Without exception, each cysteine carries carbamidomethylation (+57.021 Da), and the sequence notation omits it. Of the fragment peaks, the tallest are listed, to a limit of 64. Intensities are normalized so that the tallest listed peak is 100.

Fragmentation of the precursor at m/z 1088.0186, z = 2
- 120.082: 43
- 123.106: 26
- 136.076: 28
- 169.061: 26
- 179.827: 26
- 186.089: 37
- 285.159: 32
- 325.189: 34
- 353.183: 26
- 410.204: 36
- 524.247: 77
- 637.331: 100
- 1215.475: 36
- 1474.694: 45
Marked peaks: 120.082 [imm. F] | 169.061 [b2] | 325.189 [a4] | 353.183 [b4] | 410.204 [b5] | 524.247 [b6] | 637.331 [b7] | 1215.475 [y10] | 1474.694 [y13-CH4SO]
Possible sequences:
* [Glu->pyro-Glu]-EGALGNIPIIAFCDTDSPM[Oxidation]R (unlikely, 35%)
Measured neutral mass: 2174.023 Da

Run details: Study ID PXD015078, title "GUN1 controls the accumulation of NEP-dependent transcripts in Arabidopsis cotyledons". The sample was obtained from Arabidopsis thaliana. Experimental condition: strain: Col-0; genotype: wild type; material: seedlings (cotyledons); treatment: lincomycin; time: 6 days after sowing; extract: soluble protein fraction. Cleaved with trypsin. The experiment used Q Exactive as its mass spectrometer.